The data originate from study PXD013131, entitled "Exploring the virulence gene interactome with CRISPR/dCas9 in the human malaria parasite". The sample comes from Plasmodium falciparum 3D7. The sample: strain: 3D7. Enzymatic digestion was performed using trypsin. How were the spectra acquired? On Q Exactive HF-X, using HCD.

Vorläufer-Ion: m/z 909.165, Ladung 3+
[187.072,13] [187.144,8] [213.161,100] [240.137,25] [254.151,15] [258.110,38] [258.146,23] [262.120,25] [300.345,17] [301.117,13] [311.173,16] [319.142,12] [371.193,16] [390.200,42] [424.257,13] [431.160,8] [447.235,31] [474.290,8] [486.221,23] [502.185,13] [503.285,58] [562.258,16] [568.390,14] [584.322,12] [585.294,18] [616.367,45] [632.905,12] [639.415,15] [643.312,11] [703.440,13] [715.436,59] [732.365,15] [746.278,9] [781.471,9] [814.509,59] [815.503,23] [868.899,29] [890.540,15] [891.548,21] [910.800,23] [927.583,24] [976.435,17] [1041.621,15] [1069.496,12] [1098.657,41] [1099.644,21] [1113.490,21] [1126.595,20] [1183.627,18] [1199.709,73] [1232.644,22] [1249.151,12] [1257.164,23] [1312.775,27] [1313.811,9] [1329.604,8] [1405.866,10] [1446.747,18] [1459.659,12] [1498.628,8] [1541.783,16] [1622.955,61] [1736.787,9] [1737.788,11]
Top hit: IVFNGEADEKPNVITGNLVVILNEK (confidence 0.99)
PTMs: none
Theoretical neutral mass: 2724.4698 Da
Explained intensity: 57%
Bond coverage: 14 of 24
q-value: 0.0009
Neutral mass: 2724.473 Da
Matched peaks:
187.072,internal-GE
213.161,b2
258.110,internal-GEA
258.146,y2-H2O
262.120,internal-FN
301.117,internal-NGE
311.173,internal-PNV
319.142,internal-FNG
390.200,y3
424.257,internal-PNVI
503.285,y4
616.367,y5
643.312,b6-NH3
715.436,y6
814.509,y7
927.583,y8
1041.621,y9
1098.657,y10
1126.595,y21^2
1183.627,y22^2
1199.709,y11
1257.164,y23^2
1312.775,y12
1622.955,y15